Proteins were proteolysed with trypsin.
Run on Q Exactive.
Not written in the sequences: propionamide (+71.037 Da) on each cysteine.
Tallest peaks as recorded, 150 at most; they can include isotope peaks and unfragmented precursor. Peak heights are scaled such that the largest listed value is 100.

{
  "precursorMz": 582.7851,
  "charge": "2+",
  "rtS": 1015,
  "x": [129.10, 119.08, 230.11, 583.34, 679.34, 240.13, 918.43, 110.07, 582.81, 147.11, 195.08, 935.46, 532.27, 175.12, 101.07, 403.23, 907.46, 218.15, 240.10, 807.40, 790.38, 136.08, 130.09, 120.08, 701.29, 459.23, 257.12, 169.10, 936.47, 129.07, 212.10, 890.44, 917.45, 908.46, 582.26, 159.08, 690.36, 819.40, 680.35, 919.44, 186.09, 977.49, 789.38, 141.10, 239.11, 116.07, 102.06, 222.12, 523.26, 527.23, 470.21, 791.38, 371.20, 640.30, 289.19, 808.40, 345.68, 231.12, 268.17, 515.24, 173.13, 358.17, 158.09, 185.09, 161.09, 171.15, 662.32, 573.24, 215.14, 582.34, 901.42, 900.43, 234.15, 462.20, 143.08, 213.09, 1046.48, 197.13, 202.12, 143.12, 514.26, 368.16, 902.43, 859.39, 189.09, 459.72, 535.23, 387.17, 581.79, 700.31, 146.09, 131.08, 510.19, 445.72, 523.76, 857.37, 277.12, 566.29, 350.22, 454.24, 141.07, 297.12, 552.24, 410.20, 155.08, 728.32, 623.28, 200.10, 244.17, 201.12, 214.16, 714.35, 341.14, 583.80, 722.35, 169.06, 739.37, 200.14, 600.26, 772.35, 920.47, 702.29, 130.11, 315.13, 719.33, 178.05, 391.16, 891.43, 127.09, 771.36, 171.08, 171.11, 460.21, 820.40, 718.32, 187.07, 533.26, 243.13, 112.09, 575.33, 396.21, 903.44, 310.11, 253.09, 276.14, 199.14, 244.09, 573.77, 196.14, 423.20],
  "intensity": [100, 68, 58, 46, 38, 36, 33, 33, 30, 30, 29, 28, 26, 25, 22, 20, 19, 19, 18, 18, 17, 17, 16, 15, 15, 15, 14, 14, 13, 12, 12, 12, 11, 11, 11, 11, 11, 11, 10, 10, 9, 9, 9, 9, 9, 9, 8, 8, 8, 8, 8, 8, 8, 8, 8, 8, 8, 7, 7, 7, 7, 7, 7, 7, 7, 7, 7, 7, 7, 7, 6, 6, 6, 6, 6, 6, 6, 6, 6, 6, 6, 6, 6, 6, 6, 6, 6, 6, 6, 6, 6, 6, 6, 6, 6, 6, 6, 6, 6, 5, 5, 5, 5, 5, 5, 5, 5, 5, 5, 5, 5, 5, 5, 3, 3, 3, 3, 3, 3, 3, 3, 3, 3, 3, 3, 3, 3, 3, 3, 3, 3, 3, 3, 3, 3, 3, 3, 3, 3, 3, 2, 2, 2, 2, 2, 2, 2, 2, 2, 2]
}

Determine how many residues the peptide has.
Peptide length = 10 residues.

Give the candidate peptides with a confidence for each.
TQQQFENAAK
P(correct): 99%
Competing matches: none

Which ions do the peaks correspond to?
imm. Q 101.07
imm. E 102.06
imm. F 120.08
y1-H2O 129.10
y1-NH3 130.09
y1-H2O 13C 130.11
y1 147.11
y2-H2O 200.14
y2-NH3 201.12
a2 202.12
b2-H2O 212.10
b2-NH3 213.09
y2 218.15
b2 230.11
b2 13C 231.12
int. NAA 257.12
y3 289.19
int. ENA-H2O 297.12
int. ENA 315.13
b3-NH3 341.14
b3 358.17
int. FEN 391.16
y4 403.23
y8-H2O++ 459.23
y8-NH3++ 459.72
int. FENA 462.20
y5-H2O 514.26
y5-NH3 515.24
y9-H2O++ 523.26
y9-H2O++ 13C 523.76
y5 532.27
y6-NH3 662.32
y6 679.34
y6 13C 680.35
y7-H2O 789.38
y7-NH3 790.38
y7-NH3 13C 791.38
y7 807.40
y7 13C 808.40
y8-H2O 917.45
y8-NH3 918.43
y8-NH3 13C 919.44
y8 935.46
y8 13C 936.47
y9-NH3 1046.48

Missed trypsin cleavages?
Count: 0.

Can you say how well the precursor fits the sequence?
Calc. m/z 582.7858, error -1.2 ppm.

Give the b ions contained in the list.
b2 and b3.

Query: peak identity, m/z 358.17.
The annotation at m/z 358.17 is b3, which stands for the first 3 residues (TQQ), charge 1+.